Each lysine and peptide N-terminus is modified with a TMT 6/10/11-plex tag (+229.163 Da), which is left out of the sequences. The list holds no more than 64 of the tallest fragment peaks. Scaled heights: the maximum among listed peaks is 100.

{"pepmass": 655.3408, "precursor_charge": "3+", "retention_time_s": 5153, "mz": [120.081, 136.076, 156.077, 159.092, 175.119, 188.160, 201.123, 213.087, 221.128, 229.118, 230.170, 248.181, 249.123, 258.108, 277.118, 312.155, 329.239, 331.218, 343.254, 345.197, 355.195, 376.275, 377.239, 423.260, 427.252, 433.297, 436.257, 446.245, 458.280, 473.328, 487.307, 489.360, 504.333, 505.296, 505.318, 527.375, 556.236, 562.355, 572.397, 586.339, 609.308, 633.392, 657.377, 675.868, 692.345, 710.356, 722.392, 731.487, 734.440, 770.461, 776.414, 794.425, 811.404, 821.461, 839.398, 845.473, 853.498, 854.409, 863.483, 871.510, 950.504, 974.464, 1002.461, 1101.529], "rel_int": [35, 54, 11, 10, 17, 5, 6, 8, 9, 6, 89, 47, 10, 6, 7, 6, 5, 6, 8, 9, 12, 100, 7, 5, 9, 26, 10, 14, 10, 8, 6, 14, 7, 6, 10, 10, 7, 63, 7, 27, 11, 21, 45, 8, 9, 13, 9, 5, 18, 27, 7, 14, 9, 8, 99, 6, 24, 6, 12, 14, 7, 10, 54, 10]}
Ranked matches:
  TDYTEYVETAWK: 0.99
Formula: C85[13C]8H136N16[15N]2O28
Error: +1.3 ppm
Explained intensity: 53%
Bond coverage: 11 of 11
Protein: GH12037p (Dmel\CG1146, Q9W009)
Residues: 2-13
Measured neutral mass: 1963.001 Da
Order taken from the database: none
Fragment matches:
- 376.275: y1 +K
- 562.355: y2 +W
- 633.392: y3 +A
- 734.440: y4 +T
- 863.483: y5 +E
- 331.218: b1 +T
- 446.245: b2 +D
- 609.308: b3 +Y
- 710.356: b4 +T
- 839.398: b5 +E
- 1002.461: b6 +Y
- 1101.529: b7 +V
- 845.473: y5-18
- 692.345: b4-18
- 811.404: a5
- 974.464: a6
- 201.123: int. VE-28
- 229.118: int. VE
- 136.076: Y immonium
- 159.092: W immonium
- 230.170: cleaved tag

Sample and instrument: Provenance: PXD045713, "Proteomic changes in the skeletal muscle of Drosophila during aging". Biological source: Drosophila melanogaster. The sample: run type: fraction series; strain: w1118; material: thorax (skeletal muscle), male; mixed conditions: age 1 week and 8 weeks; fraction: 13. Proteins were digested with trypsin. The mass spectrometer used was Orbitrap Fusion, with HCD as the fragmentation method.